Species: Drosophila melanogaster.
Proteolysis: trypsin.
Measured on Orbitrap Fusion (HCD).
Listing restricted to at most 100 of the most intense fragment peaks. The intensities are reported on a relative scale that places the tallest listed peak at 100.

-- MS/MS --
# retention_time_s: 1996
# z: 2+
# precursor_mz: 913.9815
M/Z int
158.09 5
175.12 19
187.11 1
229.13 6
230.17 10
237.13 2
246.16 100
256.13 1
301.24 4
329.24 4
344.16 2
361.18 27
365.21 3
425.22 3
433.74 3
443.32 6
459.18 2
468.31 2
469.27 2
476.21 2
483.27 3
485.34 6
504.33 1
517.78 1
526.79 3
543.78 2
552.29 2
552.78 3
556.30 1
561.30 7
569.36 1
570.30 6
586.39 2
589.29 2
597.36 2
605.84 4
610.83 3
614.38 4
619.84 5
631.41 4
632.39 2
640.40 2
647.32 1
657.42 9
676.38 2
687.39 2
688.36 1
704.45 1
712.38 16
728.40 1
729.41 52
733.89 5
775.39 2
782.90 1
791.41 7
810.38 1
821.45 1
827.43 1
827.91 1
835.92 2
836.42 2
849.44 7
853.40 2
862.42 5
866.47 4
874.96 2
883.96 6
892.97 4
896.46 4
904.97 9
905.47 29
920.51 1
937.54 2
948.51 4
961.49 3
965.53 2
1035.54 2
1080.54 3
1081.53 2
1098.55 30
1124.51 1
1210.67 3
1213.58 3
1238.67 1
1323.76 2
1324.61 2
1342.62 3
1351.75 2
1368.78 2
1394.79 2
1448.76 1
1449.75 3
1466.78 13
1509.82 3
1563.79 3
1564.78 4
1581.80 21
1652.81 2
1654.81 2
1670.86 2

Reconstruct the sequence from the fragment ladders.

The neutral mass of the precursor (m/z 913.9815, 2+) is 1825.948 Da.

Reading the y ions from the C-terminus, with water plus a proton (19.018) as the start:
y1 175.12: +156.10 = R
y2 246.16: +71.04 = A
y3 361.18: +115.02 = D
y4 476.21: +115.03 = D
y5 589.29: +113.08 = L/I
y6 688.36: +99.07 = V
y7 775.39: +87.03 = S
y8 862.42: +87.03 = S
y9 961.49: +99.07 = V
y10 1098.55: +137.06 = H
y11 1213.58: +115.03 = D
y12 1342.62: +129.04 = E
MH+ - last y ion: 484.34 = perhaps R + V, after taking off the terminal +229.16 (order unknown)

In the b series, reading runs from the N-terminus and begins at a proton (1.007):
b1 329.24: +328.23 = V with the terminal +229.16
b2 485.34: +156.10 = R
b3 614.38: +129.04 = E
b4 729.41: +115.03 = D
b5 866.47: +137.06 = H
b6 965.53: +99.06 = V
b ion 1238.67: +273.14 = an unresolved gap
b ion 1351.75: +113.08 = L/I
b ion 1466.78: +115.03 = D
b ion 1581.80: +115.02 = D
Remainder from the last b ion to MH+ minus water: 227.15 = perhaps A + R, or L/I + N, or Q + V (order unknown)

The matched sequence, (+229.16)-VREDHVSSVLDDAR, has a theoretical mass of 1825.949 Da. The steps do not tell L from I, so the letters chosen there are not shown by the ladders.

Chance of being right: 99%
Ions assigned: 158.09 = y1-NH3+; 175.12 = y1+; 187.11 = internal-VS; 229.13 = y2-NH3+; 230.17 = cleaved tag; 237.13 = internal-HV; 246.16 = y2+; 301.24 = a1+; 329.24 = b1+; 344.16 = y3-NH3+; 361.18 = y3+; 459.18 = y4-NH3+; 468.31 = b2-NH3+; 476.21 = y4+; 485.34 = b2+; 517.78 = b7-H2O++; 526.79 = b7++; 561.30 = b8-H2O++; 570.30 = b8++; 586.39 = a3+; 589.29 = y5+; 597.36 = b3-NH3+; 610.83 = b9-H2O++; 614.38 = b3+; 619.84 = b9++; 676.38 = b10++; 688.36 = y6+; 712.38 = b4-NH3+; 729.41 = b4+; 733.89 = b11++; 775.39 = y7+; 782.90 = b12-NH3++; 791.41 = b12++; 849.44 = b5-NH3+; 862.42 = y8+; 866.47 = b5+; 904.97 = precursor-H2O++; 905.47 = precursor-NH3++; 937.54 = a6+; 948.51 = b6-NH3+; 961.49 = y9+; 965.53 = b6+; 1035.54 = b7-NH3+; 1080.54 = y10-H2O+; 1081.53 = y10-NH3+; 1098.55 = y10+; 1210.67 = a9+; 1213.58 = y11+; 1238.67 = b9+; 1323.76 = a10+; 1324.61 = y12-H2O+; 1342.62 = y12+; 1351.75 = b10+; 1448.76 = b11-H2O+; 1449.75 = b11-NH3+; 1466.78 = b11+; 1563.79 = b12-H2O+; 1564.78 = b12-NH3+; 1581.80 = b12+